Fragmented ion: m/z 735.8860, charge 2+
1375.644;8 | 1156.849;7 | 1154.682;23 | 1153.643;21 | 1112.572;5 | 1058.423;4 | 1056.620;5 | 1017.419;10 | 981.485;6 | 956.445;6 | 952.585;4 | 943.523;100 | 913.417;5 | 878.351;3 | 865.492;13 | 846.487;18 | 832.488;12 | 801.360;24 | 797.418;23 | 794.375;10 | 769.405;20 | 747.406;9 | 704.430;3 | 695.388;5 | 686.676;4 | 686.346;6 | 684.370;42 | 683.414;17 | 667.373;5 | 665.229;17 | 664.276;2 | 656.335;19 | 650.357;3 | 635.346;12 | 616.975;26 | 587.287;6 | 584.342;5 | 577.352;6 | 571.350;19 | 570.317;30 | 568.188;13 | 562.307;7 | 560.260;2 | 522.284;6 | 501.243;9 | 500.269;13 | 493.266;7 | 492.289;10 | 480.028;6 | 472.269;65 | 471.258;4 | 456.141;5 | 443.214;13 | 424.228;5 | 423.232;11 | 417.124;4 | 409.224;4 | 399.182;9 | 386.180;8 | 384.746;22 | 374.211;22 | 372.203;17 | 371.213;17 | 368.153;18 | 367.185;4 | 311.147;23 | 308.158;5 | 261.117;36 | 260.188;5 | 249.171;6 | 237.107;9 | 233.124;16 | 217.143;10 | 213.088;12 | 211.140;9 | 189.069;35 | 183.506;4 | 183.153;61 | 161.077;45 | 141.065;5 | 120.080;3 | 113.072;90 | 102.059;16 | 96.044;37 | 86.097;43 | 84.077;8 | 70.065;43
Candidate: GMEPLPYIFYLK
Confidence in the match: firm
Mods: none | Formula: C73H107N13O17S | Calculated monoisotopic mass: 1469.7629 Da | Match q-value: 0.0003 | Protein: Cilia- and flagella-associated protein 251-like isoform X1 (LOC113218548, A0A7M7MT41) | Protein positions: 509-520 | Protein's organism: Apis mellifera | Measured neutral mass: 1469.757 Da | Residues the ladder does not order: G1-M2, F9-Y10, L11-K12
Labelled peaks:
Imm-P	70.065
Imm-L/I	86.097
Imm-F	120.080
a_2	161.077
b_2	189.069
y_2	260.188
int. LPY	374.211
int. YIF	424.228
int. PLPY	471.258
y_7²⁺	472.269
y_4	570.317
y_9²⁺	577.352
int. PLPYI	584.342
int. YIFY	587.287
y_5	683.414
int. PYIFYL	797.418
y_6	846.487
y_7	943.523
y_8	1056.620
y_9	1153.643

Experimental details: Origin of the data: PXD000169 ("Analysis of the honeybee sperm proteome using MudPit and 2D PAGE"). Organism(s): Apis mellifera. Sample details: material: sperm; time: adult male, 2-3 weeks after emergence; method: MudPIT, strong cation exchange then C18, Agilent QTOF. Protein digestion was performed with trypsin.